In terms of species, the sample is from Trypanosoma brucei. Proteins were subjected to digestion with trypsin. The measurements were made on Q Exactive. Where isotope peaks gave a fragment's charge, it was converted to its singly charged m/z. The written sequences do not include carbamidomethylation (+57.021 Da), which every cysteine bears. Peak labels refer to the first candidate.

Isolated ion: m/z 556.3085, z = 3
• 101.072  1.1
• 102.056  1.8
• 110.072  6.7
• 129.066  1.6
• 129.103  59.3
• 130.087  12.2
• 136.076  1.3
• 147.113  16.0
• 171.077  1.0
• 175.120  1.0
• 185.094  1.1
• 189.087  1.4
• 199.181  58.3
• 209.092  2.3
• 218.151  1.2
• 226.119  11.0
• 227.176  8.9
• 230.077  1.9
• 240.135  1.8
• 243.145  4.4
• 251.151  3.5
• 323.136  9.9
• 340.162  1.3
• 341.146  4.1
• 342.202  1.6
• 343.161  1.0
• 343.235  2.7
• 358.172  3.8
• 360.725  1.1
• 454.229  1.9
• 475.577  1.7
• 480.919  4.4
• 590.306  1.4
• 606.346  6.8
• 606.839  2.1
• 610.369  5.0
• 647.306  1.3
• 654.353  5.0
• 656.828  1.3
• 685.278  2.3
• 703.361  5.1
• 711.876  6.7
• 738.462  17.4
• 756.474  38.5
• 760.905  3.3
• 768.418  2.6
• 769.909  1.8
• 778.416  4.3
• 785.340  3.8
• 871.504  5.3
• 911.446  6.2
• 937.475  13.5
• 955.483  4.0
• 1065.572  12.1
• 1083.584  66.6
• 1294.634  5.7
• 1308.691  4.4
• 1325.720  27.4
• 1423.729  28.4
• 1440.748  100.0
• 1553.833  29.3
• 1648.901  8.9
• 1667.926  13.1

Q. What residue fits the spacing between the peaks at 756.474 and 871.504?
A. Between the peaks lies a gap of 115.030, matching aspartate (D), for which the residue mass is 115.027.

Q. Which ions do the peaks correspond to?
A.
102.056 E immonium
129.103 y1-18
130.087 y1-17
147.113 y1
199.181 a2
227.176 b2
230.077 internal DN
243.145 internal NK
342.202 b3
343.161 internal IDN
343.235 y3
358.172 internal DNK
480.919 y12(3+)
606.346 y10(2+)
654.353 y11-18(2+)
711.876 y12-18(2+)
738.462 y6-18
756.474 y6
760.905 b13(2+)
768.418 y13-18(2+)
778.416 b7-18
871.504 y7
911.446 b8
1065.572 y9-18
1083.584 y9
1308.691 y11-17
1325.720 y11
1423.729 y12-17
1440.748 y12
1553.833 y13

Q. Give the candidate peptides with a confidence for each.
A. LIDNKPDDERKPVK (very high)